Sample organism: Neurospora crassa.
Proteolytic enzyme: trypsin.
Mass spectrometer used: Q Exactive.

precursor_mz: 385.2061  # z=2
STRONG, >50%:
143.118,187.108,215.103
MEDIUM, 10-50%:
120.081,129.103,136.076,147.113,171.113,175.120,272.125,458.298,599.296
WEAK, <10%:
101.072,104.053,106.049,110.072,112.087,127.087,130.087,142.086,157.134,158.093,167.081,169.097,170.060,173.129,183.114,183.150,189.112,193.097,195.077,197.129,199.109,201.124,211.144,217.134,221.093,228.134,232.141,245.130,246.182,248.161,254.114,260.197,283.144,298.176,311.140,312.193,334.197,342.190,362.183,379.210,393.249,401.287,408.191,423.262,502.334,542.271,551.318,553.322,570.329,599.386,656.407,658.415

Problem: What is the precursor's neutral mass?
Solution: 768.398 Da, found by subtracting 1.00728 from the m/z and multiplying the difference by 2.

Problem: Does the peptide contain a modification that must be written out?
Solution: No modifications to list.

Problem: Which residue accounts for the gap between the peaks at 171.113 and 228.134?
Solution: The spacing comes out at 57.021. That corresponds to glycine (G), residue mass 57.021.

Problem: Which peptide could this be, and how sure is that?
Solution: GLGYFGR
ID confidence: fairly confident, 90%

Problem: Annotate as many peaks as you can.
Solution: 112.087 [immonium R-NH3], 120.081 [immonium F], 136.076 [immonium Y], 143.118 [a2], 158.093 [y1-NH3], 171.113 [b2], 175.120 [y1], 228.134 [b3], 232.141 [y2], 362.183 [y3-NH3], 379.210 [y3], 542.271 [y4], 599.296 [y5]

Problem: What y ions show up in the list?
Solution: y1, y2, y3, y4 and y5.

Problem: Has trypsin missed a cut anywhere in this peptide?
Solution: Missed sites: 0.

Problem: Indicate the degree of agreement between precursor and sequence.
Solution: Using the theoretical m/z of 385.2032, one obtains an error of +7.5 ppm.

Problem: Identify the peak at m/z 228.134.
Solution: That's b3 at m/z 228.134, in other words the first 3 residues (GLG), charge 1+.